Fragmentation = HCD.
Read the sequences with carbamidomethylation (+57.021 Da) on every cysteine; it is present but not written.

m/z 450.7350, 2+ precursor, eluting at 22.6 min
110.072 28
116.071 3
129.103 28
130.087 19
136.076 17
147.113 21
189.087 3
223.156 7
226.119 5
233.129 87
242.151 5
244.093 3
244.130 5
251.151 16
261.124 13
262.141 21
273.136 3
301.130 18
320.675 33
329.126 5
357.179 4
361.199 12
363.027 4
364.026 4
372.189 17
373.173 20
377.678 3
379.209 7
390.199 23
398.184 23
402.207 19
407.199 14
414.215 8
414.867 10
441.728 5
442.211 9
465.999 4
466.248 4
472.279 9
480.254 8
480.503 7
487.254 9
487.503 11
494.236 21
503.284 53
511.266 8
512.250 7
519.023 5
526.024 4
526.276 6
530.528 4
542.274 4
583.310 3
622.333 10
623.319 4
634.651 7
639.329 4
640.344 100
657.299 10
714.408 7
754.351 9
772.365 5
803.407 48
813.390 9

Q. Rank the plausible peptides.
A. PYHLQDK (prob. 99%)

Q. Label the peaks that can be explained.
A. H immonium at 110.072 | y1-H2O at 129.103 | y1-NH3 at 130.087 | Y immonium at 136.076 | y1 at 147.113 | int HL-CO at 223.156 | a2 at 233.129 | int LQ at 242.151 | int QD at 244.093 | y2-H2O at 244.130 | int HL at 251.151 | b2 at 261.124 | y2 at 262.141 | int YH-CO at 273.136 | int YH at 301.130 | y5++ at 320.675 | int LQD at 357.179 | y3-H2O at 372.189 | y3-NH3 at 373.173 | b6++ at 377.678 | int HLQ at 379.209 | y3 at 390.199 | b3 at 398.184 | y6++ at 402.207 | int YHL at 414.215 | parent-H2O++ at 441.728 | int HLQD at 494.236 | y4 at 503.284 | b4 at 511.266 | int YHLQ at 542.274 | y5-H2O at 622.333 | y5-NH3 at 623.319 | b5 at 639.329 | y5 at 640.344 | b6 at 754.351 | y6 at 803.407

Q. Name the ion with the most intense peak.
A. The peak at m/z 640.344 belongs to y5, i.e. the last 5 residues (HLQDK), charge 1+.

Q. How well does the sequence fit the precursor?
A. Calc. m/z 450.7323, error +5.9 ppm.

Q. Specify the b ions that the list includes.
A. b2, b3, b4, b5 and b6.